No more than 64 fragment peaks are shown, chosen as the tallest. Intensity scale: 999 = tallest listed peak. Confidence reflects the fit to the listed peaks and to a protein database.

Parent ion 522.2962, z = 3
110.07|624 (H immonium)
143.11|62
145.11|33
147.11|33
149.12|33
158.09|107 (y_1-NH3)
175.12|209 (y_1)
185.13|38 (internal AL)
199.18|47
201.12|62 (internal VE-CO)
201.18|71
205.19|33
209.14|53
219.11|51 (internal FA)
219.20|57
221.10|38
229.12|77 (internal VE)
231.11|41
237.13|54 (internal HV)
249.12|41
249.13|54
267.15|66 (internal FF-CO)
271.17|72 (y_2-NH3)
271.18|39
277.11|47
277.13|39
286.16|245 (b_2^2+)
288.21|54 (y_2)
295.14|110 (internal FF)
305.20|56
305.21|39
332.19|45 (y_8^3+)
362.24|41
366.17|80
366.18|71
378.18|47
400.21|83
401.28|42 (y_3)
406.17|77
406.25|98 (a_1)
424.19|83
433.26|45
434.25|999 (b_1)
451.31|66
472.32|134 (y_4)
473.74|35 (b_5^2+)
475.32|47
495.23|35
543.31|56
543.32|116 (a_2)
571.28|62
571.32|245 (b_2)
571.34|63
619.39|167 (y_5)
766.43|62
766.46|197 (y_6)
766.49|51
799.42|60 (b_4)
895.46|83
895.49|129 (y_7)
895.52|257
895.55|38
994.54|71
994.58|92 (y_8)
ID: (+304.21)-EHVEFFALLR
Reliability: 99%
Other contenders: none close
PTMs: an iTRAQ 8-plex tag on the N-terminus; Elemental formula: C67[13C]7H113N18[15N]O18; Monoisotopic mass: 1563.8716 Da; Error: -3.1 ppm; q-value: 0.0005; Protein match: ABC transporter domain-containing protein (ABCA1, A0ABI7WSP6); Residues: 2007-2016; Protein's organism: Felis catus; Order taken from the database: none

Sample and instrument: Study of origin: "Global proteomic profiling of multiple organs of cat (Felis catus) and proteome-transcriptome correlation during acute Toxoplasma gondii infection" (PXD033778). The sample was taken from Felis catus. Sample details: time: 7 days post-infection. The proteins had been digested by trypsin. Instrument: TripleTOF 5600.